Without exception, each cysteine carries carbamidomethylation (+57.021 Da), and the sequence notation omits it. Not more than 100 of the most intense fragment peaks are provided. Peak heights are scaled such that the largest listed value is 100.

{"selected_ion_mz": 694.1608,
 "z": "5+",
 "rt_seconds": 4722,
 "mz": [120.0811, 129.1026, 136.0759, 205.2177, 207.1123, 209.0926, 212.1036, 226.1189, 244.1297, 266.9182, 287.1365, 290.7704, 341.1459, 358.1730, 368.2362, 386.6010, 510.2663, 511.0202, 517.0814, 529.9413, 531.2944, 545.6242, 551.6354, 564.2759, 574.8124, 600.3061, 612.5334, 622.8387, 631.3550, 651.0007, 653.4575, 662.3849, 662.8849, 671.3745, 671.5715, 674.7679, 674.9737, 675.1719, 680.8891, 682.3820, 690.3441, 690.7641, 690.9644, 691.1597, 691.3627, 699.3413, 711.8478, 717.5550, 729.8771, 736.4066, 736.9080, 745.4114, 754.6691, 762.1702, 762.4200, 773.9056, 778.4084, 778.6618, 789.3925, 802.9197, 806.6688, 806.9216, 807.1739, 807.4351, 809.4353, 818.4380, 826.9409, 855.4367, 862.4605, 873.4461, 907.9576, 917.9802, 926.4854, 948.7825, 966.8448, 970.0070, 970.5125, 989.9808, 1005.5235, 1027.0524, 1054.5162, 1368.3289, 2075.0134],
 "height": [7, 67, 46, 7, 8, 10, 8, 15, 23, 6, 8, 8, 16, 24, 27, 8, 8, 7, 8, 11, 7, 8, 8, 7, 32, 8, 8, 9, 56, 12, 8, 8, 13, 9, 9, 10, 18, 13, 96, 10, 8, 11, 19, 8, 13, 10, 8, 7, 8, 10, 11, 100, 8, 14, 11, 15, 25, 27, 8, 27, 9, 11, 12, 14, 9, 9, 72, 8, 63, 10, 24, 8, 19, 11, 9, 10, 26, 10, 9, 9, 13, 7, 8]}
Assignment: DKNPNEGEKFKQISQAYEVLSNPDKRRIY
Match confidence: good, 90%
Modified residues: none; Monoisotopic mass: 3465.7641 Da; Intensity explained: 52%; Backbone bonds with an ion: 13 of 28; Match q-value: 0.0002; Source protein: DnaJ homolog subfamily A member 1 (LOC113500490, A0A7E5W8U8); Protein positions: 36-64; Species: Trichoplusia ni; Neutral mass: 3465.768 Da
What each peak is:
120.0811 → imm F
136.0759 → imm Y
212.1036 → internal NP
226.1189 → b2-H2O
244.1297 → b2
287.1365 → internal SQA
341.1459 → b3-NH3
358.1730 → b3
368.2362 → y5^2
510.2663 → b13^3
531.2944 → y8^2
551.6354 → y13^3
574.8124 → y9^2
622.8387 → y10-NH3^2
631.3550 → y10^2
680.8891 → y11^2
699.3413 → b12-H2O^2
736.4066 → y12-H2O^2
736.9080 → y12-H2O^2 M+1
745.4114 → y12^2
826.9409 → y13^2
862.4605 → y14^2
907.9576 → b16^2
917.9802 → y15-NH3^2
926.4854 → y15^2
966.8448 → y24^3
970.0070 → y16^2

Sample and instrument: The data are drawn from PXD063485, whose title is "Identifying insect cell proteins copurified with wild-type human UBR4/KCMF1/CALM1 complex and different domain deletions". Sample organism: Trichoplusia ni. For digestion, Asp-N was used. Instrument and fragmentation method: Orbitrap Exploris 480, HCD.